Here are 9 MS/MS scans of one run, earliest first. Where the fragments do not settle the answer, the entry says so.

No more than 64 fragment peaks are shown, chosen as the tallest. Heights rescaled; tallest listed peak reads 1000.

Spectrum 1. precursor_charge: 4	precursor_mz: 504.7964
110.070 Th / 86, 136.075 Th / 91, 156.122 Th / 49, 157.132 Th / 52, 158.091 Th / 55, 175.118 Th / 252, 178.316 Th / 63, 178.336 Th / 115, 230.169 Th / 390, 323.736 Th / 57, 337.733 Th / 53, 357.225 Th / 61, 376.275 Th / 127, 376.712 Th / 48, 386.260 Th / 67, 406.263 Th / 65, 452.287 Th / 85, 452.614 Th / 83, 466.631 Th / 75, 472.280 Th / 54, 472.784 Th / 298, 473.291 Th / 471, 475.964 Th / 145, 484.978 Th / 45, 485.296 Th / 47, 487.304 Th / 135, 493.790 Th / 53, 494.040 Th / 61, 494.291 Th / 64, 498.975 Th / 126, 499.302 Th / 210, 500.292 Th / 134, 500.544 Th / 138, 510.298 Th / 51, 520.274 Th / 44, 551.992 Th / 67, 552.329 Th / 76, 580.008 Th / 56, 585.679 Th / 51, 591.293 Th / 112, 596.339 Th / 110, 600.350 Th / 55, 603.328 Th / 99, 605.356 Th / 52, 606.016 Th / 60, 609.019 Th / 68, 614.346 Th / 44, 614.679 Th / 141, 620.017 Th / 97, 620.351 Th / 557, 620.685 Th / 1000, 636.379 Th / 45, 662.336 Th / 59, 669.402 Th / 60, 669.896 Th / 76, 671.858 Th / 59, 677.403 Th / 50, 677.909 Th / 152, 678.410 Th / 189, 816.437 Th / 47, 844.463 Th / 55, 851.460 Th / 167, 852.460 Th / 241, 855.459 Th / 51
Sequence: (tmt)-SK(tmt)HGEK(tmt)APMTSR (0.99)
Chemical formula: C78[13C]12H153N22[15N]3O24S
Monoisotopic mass: 2015.1555 Da
Error: +0.5 ppm
Order taken from the database: S1-K2, G4-E5, P8-M9
Interpreted peaks:
* 110.070 = imm(H)
* 158.091 = y1-NH3
* 175.118 = y1
* 230.169 = whole tag
* 337.733 = b2++
* 406.263 = b3++
* 452.287 = b6+++
* 475.964 = b7+++
* 499.302 = b5++
* 500.292 = parent-H2O++++
* 500.544 = parent-NH3++++
* 510.298 = y7++
* 551.992 = b9+++
* 552.329 = b9+++ iso1
* 585.679 = b10+++
* 591.293 = y5
* 603.328 = y9++
* 614.679 = b11+++
* 662.336 = y6
* 669.402 = b6-NH3++
* 671.858 = y10++

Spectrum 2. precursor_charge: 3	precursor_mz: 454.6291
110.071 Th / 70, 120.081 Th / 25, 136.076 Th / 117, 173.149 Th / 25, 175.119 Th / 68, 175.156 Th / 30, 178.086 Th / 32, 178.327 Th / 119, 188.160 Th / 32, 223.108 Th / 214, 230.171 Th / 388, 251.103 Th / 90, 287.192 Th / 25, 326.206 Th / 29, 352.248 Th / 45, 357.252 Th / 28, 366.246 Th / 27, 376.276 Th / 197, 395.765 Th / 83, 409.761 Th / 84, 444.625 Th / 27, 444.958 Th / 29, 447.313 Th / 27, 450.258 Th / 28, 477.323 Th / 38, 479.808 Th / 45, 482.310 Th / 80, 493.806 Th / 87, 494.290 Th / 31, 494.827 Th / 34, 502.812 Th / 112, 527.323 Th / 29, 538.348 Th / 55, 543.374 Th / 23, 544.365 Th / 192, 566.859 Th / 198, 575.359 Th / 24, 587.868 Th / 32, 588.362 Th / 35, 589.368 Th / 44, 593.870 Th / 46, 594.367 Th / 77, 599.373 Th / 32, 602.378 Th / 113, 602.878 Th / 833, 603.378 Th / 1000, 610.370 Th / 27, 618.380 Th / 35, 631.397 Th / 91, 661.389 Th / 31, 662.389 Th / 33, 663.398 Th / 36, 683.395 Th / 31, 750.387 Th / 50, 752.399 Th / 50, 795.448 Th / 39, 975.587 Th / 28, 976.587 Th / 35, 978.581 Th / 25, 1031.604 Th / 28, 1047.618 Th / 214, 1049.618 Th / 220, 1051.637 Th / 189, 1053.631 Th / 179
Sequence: (tmt)-GSK(tmt)SPAK(tmt) (0.90)
Chemical formula: C52[13C]12H111N12[15N]3O16
Monoisotopic mass: 1360.8647 Da
Error: +0.6 ppm
Order taken from the database: none
Interpreted peaks:
* 230.171 = whole tag
* 287.192 = b1
* 366.246 = b3++
* 376.276 = y1
* 409.761 = b4++
* 447.313 = y2
* 493.806 = b6++
* 494.827 = y5++
* 538.348 = y6++
* 544.365 = y3
* 631.397 = y4

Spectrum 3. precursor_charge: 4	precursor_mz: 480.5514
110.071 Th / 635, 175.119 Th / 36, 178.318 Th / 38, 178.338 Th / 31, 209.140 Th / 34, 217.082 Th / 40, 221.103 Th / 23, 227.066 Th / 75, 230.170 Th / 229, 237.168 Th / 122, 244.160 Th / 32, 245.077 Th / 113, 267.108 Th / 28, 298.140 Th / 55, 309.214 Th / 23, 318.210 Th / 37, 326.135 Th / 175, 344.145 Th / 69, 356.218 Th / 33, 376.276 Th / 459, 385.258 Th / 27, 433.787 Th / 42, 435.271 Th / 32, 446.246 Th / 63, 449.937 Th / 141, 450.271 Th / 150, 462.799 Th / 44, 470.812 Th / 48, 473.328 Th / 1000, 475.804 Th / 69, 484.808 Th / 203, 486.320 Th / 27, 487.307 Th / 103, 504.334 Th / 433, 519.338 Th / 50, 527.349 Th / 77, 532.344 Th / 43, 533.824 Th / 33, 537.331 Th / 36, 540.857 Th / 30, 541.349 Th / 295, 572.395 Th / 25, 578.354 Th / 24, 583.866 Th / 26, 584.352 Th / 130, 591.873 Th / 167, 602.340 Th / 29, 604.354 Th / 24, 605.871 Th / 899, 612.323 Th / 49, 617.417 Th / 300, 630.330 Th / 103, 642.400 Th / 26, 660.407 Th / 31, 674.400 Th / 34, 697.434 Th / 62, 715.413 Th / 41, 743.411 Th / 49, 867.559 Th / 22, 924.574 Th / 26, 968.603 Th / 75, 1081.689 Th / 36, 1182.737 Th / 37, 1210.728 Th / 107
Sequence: (tmt)-IRPTAVTLEHVPK(tmt) (0.99)
Chemical formula: C82[13C]8H153N21[15N]2O22
Monoisotopic mass: 1918.1770 Da
Error: -0.2 ppm
Order taken from the database: I1-V6
Interpreted peaks:
* 110.071 = imm(H)
* 230.170 = whole tag
* 237.168 = y2++
* 267.108 = EH internal
* 376.276 = y1
* 449.937 = b10+++
* 450.271 = b10+++ iso1
* 473.328 = y2
* 475.804 = b7-H2O++
* 484.808 = b7++
* 532.344 = b8-H2O++
* 541.349 = b8++
* 572.395 = y3
* 605.871 = b9++
* 674.400 = b10++
* 715.413 = b11-NH3++
* 867.559 = b6
* 968.603 = b7
* 1081.689 = b8
* 1182.737 = a9
* 1210.728 = b9

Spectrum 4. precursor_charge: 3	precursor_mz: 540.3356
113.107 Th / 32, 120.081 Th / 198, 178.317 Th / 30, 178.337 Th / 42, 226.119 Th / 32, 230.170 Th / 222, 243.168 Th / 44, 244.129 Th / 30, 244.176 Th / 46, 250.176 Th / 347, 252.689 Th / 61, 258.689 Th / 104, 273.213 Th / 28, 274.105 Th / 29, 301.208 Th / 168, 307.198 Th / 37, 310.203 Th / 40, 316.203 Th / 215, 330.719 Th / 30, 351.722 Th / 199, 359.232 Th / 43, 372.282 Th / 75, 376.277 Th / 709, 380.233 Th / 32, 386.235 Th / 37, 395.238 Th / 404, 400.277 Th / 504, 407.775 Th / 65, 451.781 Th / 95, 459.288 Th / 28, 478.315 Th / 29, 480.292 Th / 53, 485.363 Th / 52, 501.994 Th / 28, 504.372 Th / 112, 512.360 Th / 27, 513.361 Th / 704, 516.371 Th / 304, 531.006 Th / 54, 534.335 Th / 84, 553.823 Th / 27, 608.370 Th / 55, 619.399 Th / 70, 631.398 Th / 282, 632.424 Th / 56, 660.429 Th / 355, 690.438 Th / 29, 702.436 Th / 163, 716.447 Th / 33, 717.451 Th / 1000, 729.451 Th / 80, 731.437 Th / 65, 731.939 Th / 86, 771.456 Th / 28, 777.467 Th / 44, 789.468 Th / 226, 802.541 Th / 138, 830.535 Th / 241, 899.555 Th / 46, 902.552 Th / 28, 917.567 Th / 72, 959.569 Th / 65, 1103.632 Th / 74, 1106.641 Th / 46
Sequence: (tmt)-FQLVLDVAQK(tmt) (0.70)
Interpreted peaks:
* 120.081 = imm(F)
* 230.170 = whole tag
* 376.277 = y1
* 386.235 = y5-H2O++
* 395.238 = y5++
* 451.781 = y6++
* 534.335 = parent-H2O+++
* 717.451 = b4
* 771.456 = y5-H2O
* 789.468 = y5
* 802.541 = a5
* 830.535 = b5
* 902.552 = y6

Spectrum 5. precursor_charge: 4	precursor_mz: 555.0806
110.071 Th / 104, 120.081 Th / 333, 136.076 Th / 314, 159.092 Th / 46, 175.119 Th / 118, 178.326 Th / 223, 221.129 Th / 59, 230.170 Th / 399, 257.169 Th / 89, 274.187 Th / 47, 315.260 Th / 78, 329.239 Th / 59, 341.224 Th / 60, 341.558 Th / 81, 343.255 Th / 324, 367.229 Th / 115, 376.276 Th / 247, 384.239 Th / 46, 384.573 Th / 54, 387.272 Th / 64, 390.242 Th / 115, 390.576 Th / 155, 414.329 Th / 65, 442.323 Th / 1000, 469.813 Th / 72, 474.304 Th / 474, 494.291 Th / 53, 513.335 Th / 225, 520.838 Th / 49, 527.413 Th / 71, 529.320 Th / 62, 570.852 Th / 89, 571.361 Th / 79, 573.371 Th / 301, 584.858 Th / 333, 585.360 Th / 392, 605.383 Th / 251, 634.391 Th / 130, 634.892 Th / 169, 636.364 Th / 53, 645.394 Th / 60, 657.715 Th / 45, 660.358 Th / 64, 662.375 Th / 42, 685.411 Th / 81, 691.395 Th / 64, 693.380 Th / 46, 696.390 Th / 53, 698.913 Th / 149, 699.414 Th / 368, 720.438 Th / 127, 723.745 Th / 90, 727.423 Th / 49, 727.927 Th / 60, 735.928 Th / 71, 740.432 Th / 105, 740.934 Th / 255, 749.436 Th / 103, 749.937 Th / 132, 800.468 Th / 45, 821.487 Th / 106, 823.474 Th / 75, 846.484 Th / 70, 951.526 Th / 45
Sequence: (tmt)-HITK(tmt)TEVETFVSLVR (0.99)
Chemical formula: C95[13C]8H171N23[15N]2O28
Monoisotopic mass: 2216.2934 Da
Error: -0.1 ppm
Order taken from the database: I2-K4, T5-E6
Interpreted peaks:
* 110.071 = imm(H)
* 120.081 = imm(F)
* 175.119 = y1
* 230.170 = whole tag
* 274.187 = y2
* 367.229 = b1
* 387.272 = y3
* 390.242 = b6+++
* 390.576 = b6+++ iso1
* 469.813 = b4++
* 474.304 = y4
* 573.371 = y5
* 584.858 = b6++
* 585.360 = b6++ iso1
* 634.391 = b7++
* 634.892 = b7++ iso1
* 698.913 = b8++
* 720.438 = y6
* 740.432 = b9-H2O++
* 749.436 = b9++
* 749.937 = b9++ iso1
* 821.487 = y7

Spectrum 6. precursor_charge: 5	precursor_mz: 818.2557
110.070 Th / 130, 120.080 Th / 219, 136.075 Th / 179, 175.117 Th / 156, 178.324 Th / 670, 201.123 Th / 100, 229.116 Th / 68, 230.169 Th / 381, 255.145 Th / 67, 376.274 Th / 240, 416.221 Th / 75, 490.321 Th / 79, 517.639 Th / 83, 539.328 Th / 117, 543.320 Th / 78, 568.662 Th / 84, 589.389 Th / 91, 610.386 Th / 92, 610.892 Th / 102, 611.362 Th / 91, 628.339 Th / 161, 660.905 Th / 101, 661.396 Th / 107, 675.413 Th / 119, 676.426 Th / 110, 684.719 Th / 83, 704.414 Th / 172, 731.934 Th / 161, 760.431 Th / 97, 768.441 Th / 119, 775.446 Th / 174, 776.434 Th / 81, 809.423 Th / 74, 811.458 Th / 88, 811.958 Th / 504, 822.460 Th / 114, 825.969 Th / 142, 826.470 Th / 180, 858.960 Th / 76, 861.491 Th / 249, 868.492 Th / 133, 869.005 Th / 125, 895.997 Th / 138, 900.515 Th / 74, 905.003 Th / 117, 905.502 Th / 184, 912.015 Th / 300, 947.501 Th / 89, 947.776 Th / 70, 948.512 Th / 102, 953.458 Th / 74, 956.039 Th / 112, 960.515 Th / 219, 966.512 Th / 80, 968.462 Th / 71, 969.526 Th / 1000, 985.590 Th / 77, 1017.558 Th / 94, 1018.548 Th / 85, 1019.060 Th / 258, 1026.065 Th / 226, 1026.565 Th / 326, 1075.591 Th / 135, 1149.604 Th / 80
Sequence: (tmt)-FLVSVSK(tmt)ENSTASEVLDSLSQSVHVK(tmt)PENLR (0.99)
Chemical formula: C171[13C]12H303N44[15N]3O57
Monoisotopic mass: 4086.2570 Da
Error: -3.6 ppm
Order taken from the database: F1-L2, V5-K7, E8-N9, H24-V25, P27-L30
Interpreted peaks:
* 110.070 = imm(H)
* 120.080 = imm(F)
* 175.117 = y1
* 201.123 = SL internal
* 229.116 = EV internal
* 230.169 = whole tag
* 490.321 = b2
* 589.389 = b3
* 610.386 = b7++
* 610.892 = b7++ iso1
* 611.362 = y8++
* 628.339 = y5
* 660.905 = y9++
* 676.426 = b4
* 704.414 = y10++
* 731.934 = b9++
* 760.431 = y18+++
* 768.441 = y11++
* 775.446 = b10++
* 811.958 = y12++
* 825.969 = b11++
* 826.470 = b11++ iso1
* 861.491 = b12++
* 868.492 = y13++
* 895.997 = b13-H2O++
* 905.003 = b13++
* 905.502 = b13++ iso1
* 912.015 = y14++
* 960.515 = b14-H2O++
* 969.526 = b14++
* 985.590 = y6
* 1017.558 = y16-NH3++
* 1019.060 = b15++
* 1026.065 = y16++
* 1026.565 = y16++ iso1
* 1075.591 = b16++

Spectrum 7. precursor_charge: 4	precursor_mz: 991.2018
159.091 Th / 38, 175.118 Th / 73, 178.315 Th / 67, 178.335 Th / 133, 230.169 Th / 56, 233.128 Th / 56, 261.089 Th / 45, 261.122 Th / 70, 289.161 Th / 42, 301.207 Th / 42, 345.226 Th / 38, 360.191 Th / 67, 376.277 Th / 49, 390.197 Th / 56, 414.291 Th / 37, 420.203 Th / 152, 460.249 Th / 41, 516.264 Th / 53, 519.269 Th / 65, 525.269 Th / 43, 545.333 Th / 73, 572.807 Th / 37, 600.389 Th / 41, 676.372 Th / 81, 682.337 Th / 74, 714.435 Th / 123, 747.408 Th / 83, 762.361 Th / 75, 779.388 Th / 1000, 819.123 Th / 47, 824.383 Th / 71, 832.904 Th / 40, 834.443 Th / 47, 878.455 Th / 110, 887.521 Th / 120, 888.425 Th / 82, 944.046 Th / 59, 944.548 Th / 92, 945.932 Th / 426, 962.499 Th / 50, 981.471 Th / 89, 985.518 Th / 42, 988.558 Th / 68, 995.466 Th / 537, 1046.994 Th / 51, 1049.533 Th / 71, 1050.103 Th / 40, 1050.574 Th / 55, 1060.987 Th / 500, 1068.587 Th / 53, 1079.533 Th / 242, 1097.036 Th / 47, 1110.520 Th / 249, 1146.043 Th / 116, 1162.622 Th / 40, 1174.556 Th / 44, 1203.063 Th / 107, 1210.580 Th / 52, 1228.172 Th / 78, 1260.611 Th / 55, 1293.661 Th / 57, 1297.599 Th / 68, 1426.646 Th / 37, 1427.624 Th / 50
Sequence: (tmt)-AIMMASQSLMC(cam)GHQDVMVAGGMESMSNVPYVMNR (0.99)
Chemical formula: C160[13C]4H270N45[15N]O51S8
Monoisotopic mass: 3960.7818 Da
Error: -0.9 ppm
Order taken from the database: C11-H13, S26-N27
Interpreted peaks:
* 175.118 = y1
* 230.169 = whole tag
* 233.128 = PY-CO internal
* 261.089 = ME internal
* 261.122 = PY internal
* 289.161 = y2
* 301.207 = b1
* 360.191 = VPY internal
* 390.197 = y6++
* 414.291 = b2
* 420.203 = y3
* 519.269 = y4
* 545.333 = b3
* 676.372 = b4
* 682.337 = y5
* 747.408 = b5
* 762.361 = y6-NH3
* 779.388 = y6
* 824.383 = b13++
* 834.443 = b6
* 878.455 = y7
* 888.425 = b14++
* 945.932 = b15++
* 962.499 = b7
* 995.466 = b16++
* 1049.533 = b8
* 1060.987 = b17++
* 1079.533 = y9
* 1110.520 = b18++
* 1146.043 = b19++
* 1162.622 = b9
* 1174.556 = b20++
* 1203.063 = b21++
* 1210.580 = y10
* 1293.661 = b10
* 1297.599 = y11
* 1426.646 = y12

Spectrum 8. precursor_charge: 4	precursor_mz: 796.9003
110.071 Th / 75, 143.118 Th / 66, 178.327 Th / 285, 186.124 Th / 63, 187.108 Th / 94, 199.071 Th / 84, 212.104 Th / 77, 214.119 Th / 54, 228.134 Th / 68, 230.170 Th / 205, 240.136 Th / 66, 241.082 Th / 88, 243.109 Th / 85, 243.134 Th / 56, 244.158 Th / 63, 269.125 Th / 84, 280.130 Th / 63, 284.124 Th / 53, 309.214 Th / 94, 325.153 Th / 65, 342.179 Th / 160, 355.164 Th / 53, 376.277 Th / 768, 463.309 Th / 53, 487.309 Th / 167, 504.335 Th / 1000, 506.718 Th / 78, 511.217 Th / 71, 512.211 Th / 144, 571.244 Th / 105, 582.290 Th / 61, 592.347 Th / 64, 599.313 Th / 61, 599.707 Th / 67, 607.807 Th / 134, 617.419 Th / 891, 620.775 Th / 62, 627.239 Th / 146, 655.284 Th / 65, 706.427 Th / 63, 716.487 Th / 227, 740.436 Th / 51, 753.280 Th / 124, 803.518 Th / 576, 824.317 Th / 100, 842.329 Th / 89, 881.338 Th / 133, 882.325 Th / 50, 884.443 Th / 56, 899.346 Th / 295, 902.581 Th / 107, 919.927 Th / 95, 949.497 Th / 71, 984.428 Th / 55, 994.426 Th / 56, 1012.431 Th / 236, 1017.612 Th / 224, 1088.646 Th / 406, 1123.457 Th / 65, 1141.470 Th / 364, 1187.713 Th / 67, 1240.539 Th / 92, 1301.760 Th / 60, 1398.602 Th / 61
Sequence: (ac)-SEPGGGGGEDGSAGLEVSAVQNVADVSVLQK(tmt) (0.90)
Chemical formula: C130[13C]4H219N36[15N]O52
Monoisotopic mass: 3183.5734 Da
Error: -0.4 ppm
Order taken from the database: S1-Q21
Interpreted peaks:
* 186.124 = NV-CO internal
* 187.108 = VS internal
* 212.104 = PGG internal
* 214.119 = NV internal
* 228.134 = VQ internal
* 230.170 = whole tag
* 241.082 = b2-H2O
* 243.109 = QN internal
* 243.134 = LE internal
* 244.158 = y2-NH3++
* 269.125 = PGGG internal
* 284.124 = EPG internal
* 309.214 = y3++
* 342.179 = VQN internal
* 376.277 = y1
* 487.309 = y2-NH3
* 504.335 = y2
* 617.419 = y3
* 716.487 = y4
* 803.518 = y5
* 902.581 = y6
* 1017.612 = y7
* 1088.646 = y8
* 1187.713 = y9
* 1301.760 = y10

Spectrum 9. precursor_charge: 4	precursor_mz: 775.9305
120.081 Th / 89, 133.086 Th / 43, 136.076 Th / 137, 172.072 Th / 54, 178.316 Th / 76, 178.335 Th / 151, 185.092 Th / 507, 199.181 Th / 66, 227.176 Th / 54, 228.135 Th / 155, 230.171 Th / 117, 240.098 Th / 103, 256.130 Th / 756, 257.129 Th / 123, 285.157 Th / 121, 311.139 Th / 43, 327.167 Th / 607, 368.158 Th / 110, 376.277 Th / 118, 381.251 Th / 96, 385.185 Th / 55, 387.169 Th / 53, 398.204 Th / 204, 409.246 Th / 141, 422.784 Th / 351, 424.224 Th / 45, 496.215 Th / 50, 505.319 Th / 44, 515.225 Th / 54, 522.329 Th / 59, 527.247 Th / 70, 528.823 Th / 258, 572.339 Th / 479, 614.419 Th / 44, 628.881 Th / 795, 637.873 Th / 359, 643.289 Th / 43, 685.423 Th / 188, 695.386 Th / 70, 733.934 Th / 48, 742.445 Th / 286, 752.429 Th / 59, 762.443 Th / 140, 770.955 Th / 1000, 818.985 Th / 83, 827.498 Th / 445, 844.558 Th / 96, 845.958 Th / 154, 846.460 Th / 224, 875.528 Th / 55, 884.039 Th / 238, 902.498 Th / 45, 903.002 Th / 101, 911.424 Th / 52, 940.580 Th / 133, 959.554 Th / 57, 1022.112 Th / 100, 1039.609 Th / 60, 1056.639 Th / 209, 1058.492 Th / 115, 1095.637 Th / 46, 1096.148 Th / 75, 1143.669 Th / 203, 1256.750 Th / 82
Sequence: (ac)-AAAAAEQQQFYLLLGNLLSPDNVVRK(tmt) (0.99)
Chemical formula: C137[13C]4H227N36[15N]O41
Monoisotopic mass: 3099.6920 Da
Error: +0.3 ppm
Order taken from the database: A1-A2, P20-D21, N22-R25
Interpreted peaks:
* 120.081 = imm(F)
* 136.076 = imm(Y)
* 172.072 = GN internal
* 185.092 = b2
* 199.181 = LL-CO internal
* 227.176 = LL internal
* 228.135 = a3
* 230.171 = whole tag
* 256.130 = b3
* 285.157 = LGN internal
* 311.139 = FY internal
* 327.167 = b4
* 376.277 = y1
* 385.185 = QQQ internal
* 398.204 = b5
* 422.784 = y5++
* 424.224 = FYL internal
* 527.247 = b6
* 528.823 = y7++
* 572.339 = y8++
* 614.419 = y3-NH3
* 628.881 = y9++
* 685.423 = y10++
* 733.934 = y11-NH3++
* 742.445 = y11++
* 762.443 = y12-NH3++
* 770.955 = y12++
* 818.985 = y13-NH3++
* 827.498 = y13++
* 844.558 = y5
* 875.528 = y14-NH3++
* 884.039 = y14++
* 911.424 = b9
* 940.580 = y15++
* 1022.112 = y16++
* 1039.609 = y7-NH3
* 1056.639 = y7
* 1058.492 = b10
* 1143.669 = y8
* 1256.750 = y9

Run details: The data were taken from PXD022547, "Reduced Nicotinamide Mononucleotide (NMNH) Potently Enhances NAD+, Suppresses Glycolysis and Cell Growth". The sample derives from Homo sapiens. The sample: material: cultured cells. enzyme=trypsin. Spectra from Orbitrap Fusion Lumos, fragmentation method HCD.